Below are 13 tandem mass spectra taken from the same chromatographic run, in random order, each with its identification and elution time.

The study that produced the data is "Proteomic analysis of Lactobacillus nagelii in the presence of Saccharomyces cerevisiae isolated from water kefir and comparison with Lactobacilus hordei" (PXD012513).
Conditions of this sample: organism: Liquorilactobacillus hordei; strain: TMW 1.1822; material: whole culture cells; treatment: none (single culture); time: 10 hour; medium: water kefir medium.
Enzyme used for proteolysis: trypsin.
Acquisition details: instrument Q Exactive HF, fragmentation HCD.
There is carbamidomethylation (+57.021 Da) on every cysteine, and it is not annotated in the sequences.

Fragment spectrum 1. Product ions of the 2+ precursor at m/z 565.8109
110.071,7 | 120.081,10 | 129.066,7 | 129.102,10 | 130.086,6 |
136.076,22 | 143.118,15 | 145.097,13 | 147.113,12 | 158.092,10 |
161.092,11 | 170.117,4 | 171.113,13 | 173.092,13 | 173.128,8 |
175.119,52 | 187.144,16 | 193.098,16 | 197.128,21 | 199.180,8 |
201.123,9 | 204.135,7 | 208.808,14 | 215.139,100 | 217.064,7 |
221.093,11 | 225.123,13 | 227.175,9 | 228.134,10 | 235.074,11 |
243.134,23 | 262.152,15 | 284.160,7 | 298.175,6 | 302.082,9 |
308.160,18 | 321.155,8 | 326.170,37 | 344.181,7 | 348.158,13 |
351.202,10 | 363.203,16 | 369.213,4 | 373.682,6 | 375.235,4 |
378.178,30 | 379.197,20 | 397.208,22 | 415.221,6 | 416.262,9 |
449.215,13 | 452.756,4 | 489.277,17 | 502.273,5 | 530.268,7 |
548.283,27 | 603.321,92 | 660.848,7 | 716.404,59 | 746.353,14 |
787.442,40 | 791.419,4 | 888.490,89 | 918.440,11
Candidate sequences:
1) EITAINNLSR, 99%
Annotation: 175.12 y1; 262.15 y2; 375.24 y3; 489.28 y4; 603.32 y5; 716.40 y6; 787.44 y7; 888.49 y8; 243.13 b2; 344.18 b3; 415.22 b4; 158.09 y1-NH3; 225.12 b2-H2O; 326.17 b3-H2O; 397.21 b4-H2O; 215.14 a2; 145.10 int TA-CO; 173.09 int TA; 173.13 int LS-CO; 201.12 int LS; 228.13 int IN
tR = 56.2 min

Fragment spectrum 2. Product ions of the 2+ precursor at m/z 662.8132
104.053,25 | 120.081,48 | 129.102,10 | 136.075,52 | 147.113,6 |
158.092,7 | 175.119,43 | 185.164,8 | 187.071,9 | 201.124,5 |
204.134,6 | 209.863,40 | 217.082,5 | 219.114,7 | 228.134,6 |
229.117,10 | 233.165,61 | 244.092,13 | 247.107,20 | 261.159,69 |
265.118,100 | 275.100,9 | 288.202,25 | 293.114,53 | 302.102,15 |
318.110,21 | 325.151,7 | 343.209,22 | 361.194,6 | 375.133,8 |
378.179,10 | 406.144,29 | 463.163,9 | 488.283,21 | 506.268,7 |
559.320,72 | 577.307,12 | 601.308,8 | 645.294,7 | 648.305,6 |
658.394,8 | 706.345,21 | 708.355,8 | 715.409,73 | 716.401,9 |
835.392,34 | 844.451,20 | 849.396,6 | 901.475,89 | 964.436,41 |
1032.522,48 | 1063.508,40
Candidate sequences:
1) EYMGEGVAAEIR, 99%
Annotation: 175.12 y1; 288.20 y2; 488.28 y4; 559.32 y5; 658.39 y6; 715.41 y7; 844.45 y8; 901.48 y9; 1032.52 y10; 293.11 b2; 158.09 y1-NH3; 275.10 b2-H2O; 406.14 b3-H2O; 463.16 b4-H2O; 265.12 a2; 187.07 int GE; 228.13 int GVA; 244.09 int GEG; 318.11 int MGE; 375.13 int MGEG; 104.05 Imm-M; 136.08 Imm-Y
tR = 67.0 min

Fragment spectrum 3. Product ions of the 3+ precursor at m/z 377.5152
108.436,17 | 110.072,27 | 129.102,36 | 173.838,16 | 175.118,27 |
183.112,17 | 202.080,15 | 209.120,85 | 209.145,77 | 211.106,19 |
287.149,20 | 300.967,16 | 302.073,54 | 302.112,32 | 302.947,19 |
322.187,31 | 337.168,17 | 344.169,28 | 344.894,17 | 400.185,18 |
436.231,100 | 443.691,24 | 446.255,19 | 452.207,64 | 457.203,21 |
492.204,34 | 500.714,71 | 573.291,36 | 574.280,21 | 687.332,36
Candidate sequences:
1) LNSENHNFR, 99%
Annotation: 175.12 y1; 322.19 y2; 436.23 y3; 573.29 y4; 287.15 y4++; 687.33 y5; 344.17 y5++; 452.21 y7++; 443.69 y7-NH3++; 500.71 y8-NH3++; 211.11 b2-NH3; 110.07 Imm-H
tR = 24.9 min

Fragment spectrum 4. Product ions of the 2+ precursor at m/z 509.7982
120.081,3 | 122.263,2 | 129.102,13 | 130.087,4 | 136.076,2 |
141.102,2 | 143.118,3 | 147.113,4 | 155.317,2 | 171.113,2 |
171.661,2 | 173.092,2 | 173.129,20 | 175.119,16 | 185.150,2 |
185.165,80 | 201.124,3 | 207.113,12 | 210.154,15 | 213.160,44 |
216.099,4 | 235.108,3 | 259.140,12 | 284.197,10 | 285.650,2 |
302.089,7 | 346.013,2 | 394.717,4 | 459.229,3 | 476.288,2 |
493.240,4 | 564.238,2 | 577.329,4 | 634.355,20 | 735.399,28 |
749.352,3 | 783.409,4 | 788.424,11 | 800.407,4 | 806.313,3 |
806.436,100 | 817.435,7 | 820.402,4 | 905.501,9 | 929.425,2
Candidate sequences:
1) IVATGTTSIR, 99%
Annotation: 175.12 y1; 476.29 y4; 577.33 y5; 634.36 y6; 735.40 y7; 806.44 y8; 905.50 y9; 213.16 b2; 284.20 b3; 788.42 y8-H2O; 394.72 y8-H2O++; 185.17 a2; 143.12 int VA-CO; 171.11 int VA; 173.09 int AT; 173.13 int SI-CO; 201.12 int SI
tR = 39.4 min

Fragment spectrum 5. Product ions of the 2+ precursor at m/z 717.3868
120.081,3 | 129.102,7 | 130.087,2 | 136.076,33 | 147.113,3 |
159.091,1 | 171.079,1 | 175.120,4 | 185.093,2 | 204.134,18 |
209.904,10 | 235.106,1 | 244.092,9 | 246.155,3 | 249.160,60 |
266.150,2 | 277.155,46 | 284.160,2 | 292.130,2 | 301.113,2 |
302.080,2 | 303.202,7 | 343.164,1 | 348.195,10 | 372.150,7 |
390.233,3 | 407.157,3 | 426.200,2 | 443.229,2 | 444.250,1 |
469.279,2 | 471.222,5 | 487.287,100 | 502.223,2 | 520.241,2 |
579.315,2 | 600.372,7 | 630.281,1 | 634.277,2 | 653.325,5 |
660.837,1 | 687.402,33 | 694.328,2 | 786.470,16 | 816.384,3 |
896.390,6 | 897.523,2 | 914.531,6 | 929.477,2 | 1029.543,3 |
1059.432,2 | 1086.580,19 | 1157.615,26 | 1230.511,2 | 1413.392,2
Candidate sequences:
1) LYAGDQVSIPSVGK, 99%
Annotation: 147.11 y1; 204.13 y2; 303.20 y3; 390.23 y4; 487.29 y5; 600.37 y6; 687.40 y7; 786.47 y8; 914.53 y9; 1086.58 y11; 1157.62 y12; 579.32 y12++; 660.84 y13++; 277.16 b2; 348.20 b3; 520.24 b5; 129.10 y1-H2O; 130.09 y1-NH3; 469.28 y5-H2O; 502.22 b5-H2O; 630.28 b6-H2O; 816.38 b8-H2O; 929.48 b9-H2O; 249.16 a2; 185.09 int PS; 235.11 int YA; 244.09 int DQ; 266.15 int PSV-H2O; 284.16 int PSV; 292.13 int YAG; 301.11 int GDQ; 372.15 int AGDQ; 407.16 int YAGD; 136.08 Imm-Y
tR = 71.3 min

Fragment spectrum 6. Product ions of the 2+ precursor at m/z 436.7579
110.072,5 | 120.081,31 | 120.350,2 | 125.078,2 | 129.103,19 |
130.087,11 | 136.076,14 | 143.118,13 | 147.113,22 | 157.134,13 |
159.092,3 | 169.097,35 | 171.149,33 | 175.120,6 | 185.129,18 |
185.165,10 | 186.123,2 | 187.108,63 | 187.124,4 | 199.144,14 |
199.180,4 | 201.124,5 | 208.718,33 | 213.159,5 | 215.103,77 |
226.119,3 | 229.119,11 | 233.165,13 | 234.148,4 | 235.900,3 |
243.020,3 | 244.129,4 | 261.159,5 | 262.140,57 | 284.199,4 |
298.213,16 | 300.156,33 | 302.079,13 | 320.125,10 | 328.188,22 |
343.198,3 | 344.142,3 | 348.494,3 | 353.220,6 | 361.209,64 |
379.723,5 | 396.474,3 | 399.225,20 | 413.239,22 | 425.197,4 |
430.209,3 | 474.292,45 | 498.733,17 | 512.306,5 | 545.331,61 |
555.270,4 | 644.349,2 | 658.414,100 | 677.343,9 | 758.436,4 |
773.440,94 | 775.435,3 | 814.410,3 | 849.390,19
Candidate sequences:
1) VDLAIVDK, 99%
Annotation: 147.11 y1; 262.14 y2; 361.21 y3; 474.29 y4; 545.33 y5; 658.41 y6; 773.44 y7; 215.10 b2; 328.19 b3; 399.23 b4; 512.31 b5; 129.10 y1-H2O; 130.09 y1-NH3; 244.13 y2-H2O; 343.20 y3-H2O; 187.11 a2; 157.13 int LA-CO; 185.13 int LA; 185.17 int IV-CO; 201.12 int DL-CO; 213.16 int IV; 229.12 int DL; 284.20 int AIV; 298.21 int LAI; 300.16 int DLA; 413.24 int DLAI
tR = 63.2 min

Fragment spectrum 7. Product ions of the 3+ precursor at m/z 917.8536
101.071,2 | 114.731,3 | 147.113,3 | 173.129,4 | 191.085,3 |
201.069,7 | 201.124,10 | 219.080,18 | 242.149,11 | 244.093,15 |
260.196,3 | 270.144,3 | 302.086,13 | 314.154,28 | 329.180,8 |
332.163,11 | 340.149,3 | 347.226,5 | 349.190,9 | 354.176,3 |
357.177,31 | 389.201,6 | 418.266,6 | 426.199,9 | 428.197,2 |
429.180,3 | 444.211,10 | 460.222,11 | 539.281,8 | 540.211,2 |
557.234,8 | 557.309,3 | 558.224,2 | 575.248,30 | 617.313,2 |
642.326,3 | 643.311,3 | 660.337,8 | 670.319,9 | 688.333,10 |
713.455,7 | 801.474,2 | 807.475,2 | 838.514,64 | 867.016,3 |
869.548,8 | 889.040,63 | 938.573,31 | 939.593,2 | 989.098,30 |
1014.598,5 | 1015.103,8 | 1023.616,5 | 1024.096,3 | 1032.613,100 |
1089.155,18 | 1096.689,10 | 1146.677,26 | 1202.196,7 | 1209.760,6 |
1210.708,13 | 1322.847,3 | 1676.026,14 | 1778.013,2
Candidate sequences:
1) MSIQDISTVTPQQLINIRPVVASIK, 99%
Annotation: 147.11 y1; 260.20 y2; 347.23 y3; 418.27 y4; 713.46 y7; 869.55 y8; 1096.69 y10; 1209.76 y11; 1322.85 y12; 1676.03 y15; 838.51 y15++; 889.04 y16++; 938.57 y17++; 989.10 y18++; 1032.61 y19++; 1089.16 y20++; 1146.68 y21++; 1210.71 y22++; 219.08 b2; 332.16 b3; 460.22 b4; 575.25 b5; 688.33 b6; 201.12 y4-NH3++; 1023.62 y19-H2O++; 1024.10 y19-NH3++; 1202.20 y22-NH3++; 201.07 b2-H2O; 314.15 b3-H2O; 557.23 b5-H2O; 558.22 b5-NH3; 670.32 b6-H2O; 191.09 a2; 660.34 a6; 242.15 int IQ; 244.09 int QD; 329.18 int SIQ; 354.18 int PQQ; 357.18 int IQD; 389.20 int STVT; 444.21 int SIQD; 101.07 Imm-Q
tR = 113.3 min

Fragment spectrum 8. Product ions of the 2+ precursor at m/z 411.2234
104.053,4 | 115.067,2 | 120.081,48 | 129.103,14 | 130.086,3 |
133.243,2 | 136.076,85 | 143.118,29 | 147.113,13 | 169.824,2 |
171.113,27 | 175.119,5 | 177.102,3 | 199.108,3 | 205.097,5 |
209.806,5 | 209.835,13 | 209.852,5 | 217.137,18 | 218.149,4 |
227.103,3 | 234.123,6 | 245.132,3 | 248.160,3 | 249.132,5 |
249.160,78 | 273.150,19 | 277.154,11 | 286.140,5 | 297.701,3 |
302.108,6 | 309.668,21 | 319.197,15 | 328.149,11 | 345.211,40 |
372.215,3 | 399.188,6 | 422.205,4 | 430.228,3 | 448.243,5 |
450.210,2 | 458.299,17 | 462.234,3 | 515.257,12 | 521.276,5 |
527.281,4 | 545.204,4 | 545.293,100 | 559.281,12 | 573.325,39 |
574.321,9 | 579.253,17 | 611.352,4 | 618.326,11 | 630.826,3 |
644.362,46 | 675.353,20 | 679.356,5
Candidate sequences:
1) YLPETAK, 99%
Annotation: 147.11 y1; 218.15 y2; 319.20 y3; 448.24 y4; 545.29 y5; 273.15 y5++; 277.15 b2; 129.10 y1-H2O; 130.09 y1-NH3; 430.23 y4-H2O; 527.28 y5-H2O; 249.16 a2; 328.15 int PET; 399.19 int PETA; 136.08 Imm-Y
tR = 32.7 min

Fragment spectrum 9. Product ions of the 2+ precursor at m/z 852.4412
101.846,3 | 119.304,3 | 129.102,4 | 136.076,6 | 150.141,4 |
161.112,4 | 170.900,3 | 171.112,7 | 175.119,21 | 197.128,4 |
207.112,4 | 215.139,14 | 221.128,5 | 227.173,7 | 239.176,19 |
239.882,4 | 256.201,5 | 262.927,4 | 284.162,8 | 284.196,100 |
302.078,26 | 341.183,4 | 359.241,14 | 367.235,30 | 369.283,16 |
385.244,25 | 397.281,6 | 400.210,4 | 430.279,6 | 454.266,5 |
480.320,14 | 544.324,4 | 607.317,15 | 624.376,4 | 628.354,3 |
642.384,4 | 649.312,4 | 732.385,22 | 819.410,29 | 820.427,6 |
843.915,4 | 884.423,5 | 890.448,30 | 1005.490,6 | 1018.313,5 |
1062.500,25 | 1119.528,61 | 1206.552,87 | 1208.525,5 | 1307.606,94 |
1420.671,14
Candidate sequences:
1) IGILTSGGDASGMNAAIR, 99%
Annotation: 175.12 y1; 359.24 y3; 430.28 y4; 544.32 y5; 732.39 y7; 819.41 y8; 890.45 y9; 1005.49 y10; 1062.50 y11; 1119.53 y12; 1206.55 y13; 1307.61 y14; 1420.67 y15; 171.11 b2; 284.20 b3; 397.28 b4; 642.38 b7; 480.32 b5-H2O; 624.38 b7-H2O; 256.20 a3; 843.92 precursor-NH3++; 197.13 int LT-H2O; 215.14 int LT; 227.17 int IL; 385.24 int GILT
tR = 79.6 min

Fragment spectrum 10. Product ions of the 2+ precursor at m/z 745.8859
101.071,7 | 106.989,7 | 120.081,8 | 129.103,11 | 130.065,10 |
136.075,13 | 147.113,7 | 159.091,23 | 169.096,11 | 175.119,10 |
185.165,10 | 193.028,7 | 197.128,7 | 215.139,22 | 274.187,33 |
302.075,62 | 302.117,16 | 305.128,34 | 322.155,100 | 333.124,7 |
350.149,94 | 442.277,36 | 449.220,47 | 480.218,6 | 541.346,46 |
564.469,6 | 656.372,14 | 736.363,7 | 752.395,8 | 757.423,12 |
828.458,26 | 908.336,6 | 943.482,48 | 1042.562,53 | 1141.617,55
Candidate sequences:
1) WYVVDATDVPLGR, 99%
Annotation: 175.12 y1; 442.28 y4; 541.35 y5; 656.37 y6; 757.42 y7; 828.46 y8; 943.48 y9; 1042.56 y10; 1141.62 y11; 350.15 b2; 449.22 b3; 322.16 a2; 197.13 int VP; 136.08 Imm-Y; 159.09 Imm-W
tR = 90.9 min

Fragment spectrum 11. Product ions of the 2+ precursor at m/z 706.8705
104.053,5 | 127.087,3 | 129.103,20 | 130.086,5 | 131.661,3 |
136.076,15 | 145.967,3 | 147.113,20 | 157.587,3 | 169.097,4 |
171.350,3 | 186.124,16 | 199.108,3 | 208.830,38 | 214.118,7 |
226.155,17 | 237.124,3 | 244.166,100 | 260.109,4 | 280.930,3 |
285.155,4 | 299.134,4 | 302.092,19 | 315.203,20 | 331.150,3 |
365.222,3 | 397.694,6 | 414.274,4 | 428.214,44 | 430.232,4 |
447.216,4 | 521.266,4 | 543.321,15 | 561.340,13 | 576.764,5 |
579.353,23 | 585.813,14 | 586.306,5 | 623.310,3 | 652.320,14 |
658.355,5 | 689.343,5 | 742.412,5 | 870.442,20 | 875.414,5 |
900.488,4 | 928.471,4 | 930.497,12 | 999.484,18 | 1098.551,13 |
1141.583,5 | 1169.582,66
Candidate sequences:
1) LENRLEDEVAPK, 99%
Annotation: 147.11 y1; 244.17 y2; 315.20 y3; 414.27 y4; 543.32 y5; 658.36 y6; 900.49 y8; 585.81 y10++; 870.44 b7; 999.48 b8; 1098.55 b9; 1169.58 b10; 129.10 y1-H2O; 130.09 y1-NH3; 226.16 y2-H2O; 169.10 int AP
tR = 48.1 min

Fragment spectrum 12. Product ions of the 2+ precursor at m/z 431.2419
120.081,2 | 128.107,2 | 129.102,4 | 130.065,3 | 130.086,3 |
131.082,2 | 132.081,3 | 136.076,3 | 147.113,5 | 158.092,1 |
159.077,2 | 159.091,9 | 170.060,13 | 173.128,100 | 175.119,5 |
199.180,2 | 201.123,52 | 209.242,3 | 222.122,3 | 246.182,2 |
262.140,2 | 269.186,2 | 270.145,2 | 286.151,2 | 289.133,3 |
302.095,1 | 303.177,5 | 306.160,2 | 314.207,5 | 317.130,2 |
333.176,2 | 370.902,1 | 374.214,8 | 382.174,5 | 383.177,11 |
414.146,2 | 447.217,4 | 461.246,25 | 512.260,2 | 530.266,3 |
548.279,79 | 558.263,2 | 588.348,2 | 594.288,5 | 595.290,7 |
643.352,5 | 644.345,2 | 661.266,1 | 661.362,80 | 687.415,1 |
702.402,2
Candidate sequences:
1) SLLSSAGAR, 99%
Annotation: 175.12 y1; 303.18 y3; 374.21 y4; 461.25 y5; 548.28 y6; 661.36 y7; 201.12 b2; 314.21 b3; 158.09 y1-NH3; 286.15 y3-NH3; 222.12 y5-H2O++; 530.27 y6-H2O; 643.35 y7-H2O; 173.13 a2; 131.08 int SA-CO; 159.08 int SA
tR = 45.1 min

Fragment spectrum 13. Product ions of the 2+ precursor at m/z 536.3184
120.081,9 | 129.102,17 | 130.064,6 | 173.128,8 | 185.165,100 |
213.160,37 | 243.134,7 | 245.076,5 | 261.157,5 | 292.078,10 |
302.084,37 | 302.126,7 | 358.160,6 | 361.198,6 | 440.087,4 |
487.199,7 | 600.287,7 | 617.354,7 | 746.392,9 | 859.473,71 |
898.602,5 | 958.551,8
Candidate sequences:
1) LVLEDELIK, 99%
Annotation: 617.35 y5; 746.39 y6; 859.47 y7; 958.55 y8; 213.16 b2; 129.10 y1-H2O; 185.17 a2; 243.13 int LE; 245.08 int ED; 358.16 int LED
tR = 82.3 min